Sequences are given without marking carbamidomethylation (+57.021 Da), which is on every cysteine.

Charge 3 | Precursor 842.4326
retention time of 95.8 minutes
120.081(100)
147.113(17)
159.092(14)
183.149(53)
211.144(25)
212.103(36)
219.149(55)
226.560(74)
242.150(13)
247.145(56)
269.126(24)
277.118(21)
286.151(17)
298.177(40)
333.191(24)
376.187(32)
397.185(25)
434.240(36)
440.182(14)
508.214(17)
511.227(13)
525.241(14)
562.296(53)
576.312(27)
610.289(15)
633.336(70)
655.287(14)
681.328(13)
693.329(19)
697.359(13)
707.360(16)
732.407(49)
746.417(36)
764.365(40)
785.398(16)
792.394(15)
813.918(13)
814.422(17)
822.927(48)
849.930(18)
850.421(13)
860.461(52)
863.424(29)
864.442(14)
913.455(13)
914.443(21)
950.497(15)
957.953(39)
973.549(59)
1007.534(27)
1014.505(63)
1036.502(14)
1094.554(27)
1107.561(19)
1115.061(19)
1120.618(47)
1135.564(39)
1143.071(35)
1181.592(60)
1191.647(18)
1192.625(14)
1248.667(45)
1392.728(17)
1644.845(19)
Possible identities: {"VFEYAATVPNGQGAFLQVAGATWK": "confident, 99%"}
Formula: C118H173N29O33 | Theoretical neutral mass: 2524.2751 Da | Precursor error: +0.4 ppm | Intensity explained: 57% | Bond coverage: 16 of 23 | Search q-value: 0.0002 | From protein: Bifunctional UDP-sugar hydrolase/5'-nucleotidase (CBS1_01430, A0ABX5QQ00) | Measured neutral mass: 2524.276 Da | Residues the ladder does not order: V1-F2, Y4-A5, T7-V8, P9-Q12, G20-A21
Fragment ions: 147.113 [y1 +K] | 333.191 [y2 +W] | 434.240 [y3 +T] | 562.296 [y5 +GA] | 633.336 [y6 +A] | 732.407 [y7 +V] | 860.461 [y8 +Q] | 973.549 [y9 +L] | 1120.618 [y10 +F] | 1191.647 [y11 +A] | 1248.667 [y12 +G] | 1644.845 [y16] | 822.927 [y16^2] | 247.145 [b2 +VF] | 376.187 [b3 +E] | 610.289 [b5 +YA] | 681.328 [b6 +A] | 813.918 [y16-H2O^2] | 814.422 [y16-NH3^2] | 764.365 [b7-H2O] | 863.424 [b8-H2O] | 219.149 [a2] | 212.103 [internal PN] | 242.150 [internal LQ] | 269.126 [internal PNG] | 277.118 [internal FE] | 298.177 [internal TVP] | 397.185 [internal PNGQ] | 440.182 [internal FEY] | 525.241 [internal PNGQGA] | 120.081 [F immonium] | 159.092 [W immonium]

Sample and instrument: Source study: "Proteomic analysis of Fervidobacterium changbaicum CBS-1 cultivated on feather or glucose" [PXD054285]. Sample source (organism): Fervidobacterium changbaicum. The sample: strain: CBS-1; genome: CP026721. The sample was digested using trypsin. The measurements were made on Orbitrap Exploris 480.